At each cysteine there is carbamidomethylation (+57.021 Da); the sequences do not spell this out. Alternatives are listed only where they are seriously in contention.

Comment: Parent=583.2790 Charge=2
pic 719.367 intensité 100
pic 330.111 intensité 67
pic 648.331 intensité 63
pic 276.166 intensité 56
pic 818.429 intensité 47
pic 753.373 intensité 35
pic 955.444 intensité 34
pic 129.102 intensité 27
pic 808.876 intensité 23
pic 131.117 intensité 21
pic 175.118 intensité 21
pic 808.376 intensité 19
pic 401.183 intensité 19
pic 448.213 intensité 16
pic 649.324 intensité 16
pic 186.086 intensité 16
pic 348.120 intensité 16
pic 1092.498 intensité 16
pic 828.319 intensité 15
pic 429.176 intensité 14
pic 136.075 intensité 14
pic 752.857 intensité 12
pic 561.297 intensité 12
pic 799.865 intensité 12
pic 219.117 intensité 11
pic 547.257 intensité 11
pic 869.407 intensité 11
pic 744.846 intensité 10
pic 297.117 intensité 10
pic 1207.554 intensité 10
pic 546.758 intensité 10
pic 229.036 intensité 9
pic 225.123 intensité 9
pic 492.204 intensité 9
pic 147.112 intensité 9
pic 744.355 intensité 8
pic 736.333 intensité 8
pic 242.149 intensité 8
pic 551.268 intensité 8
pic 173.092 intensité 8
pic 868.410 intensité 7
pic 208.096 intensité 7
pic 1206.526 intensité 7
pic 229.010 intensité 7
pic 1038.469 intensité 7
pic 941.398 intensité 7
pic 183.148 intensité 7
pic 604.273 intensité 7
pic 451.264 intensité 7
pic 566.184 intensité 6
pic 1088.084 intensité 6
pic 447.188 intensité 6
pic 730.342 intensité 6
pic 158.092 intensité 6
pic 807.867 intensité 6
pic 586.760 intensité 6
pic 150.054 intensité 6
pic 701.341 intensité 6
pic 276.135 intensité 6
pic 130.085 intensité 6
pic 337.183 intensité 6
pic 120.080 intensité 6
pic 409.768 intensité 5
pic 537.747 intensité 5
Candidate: EAM[Oxidation]VASLGDTR
Certainty: 99%
PTMs: oxidation on M3; Explained intensity: 44%; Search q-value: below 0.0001
Fragment assignments:
* 175.118 = y1
* 276.166 = y2
* 448.213 = y4
* 561.297 = y5
* 648.331 = y6
* 719.367 = y7
* 818.429 = y8
* 348.120 = b3
* 447.188 = b4
* 158.092 = y1-NH3
* 330.111 = b3-H2O
* 429.176 = b4-H2O
* 173.092 = a2
Likely also present: IQGQLNHSDSSQYIR/3 at m/z 582.62, with b2 242.149, y3 451.264, y7 868.410, y8 955.444, y9 1092.498

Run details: Derived from Homo sapiens. Digest: trypsin. Acquisition: HCD on Orbitrap Eclipse.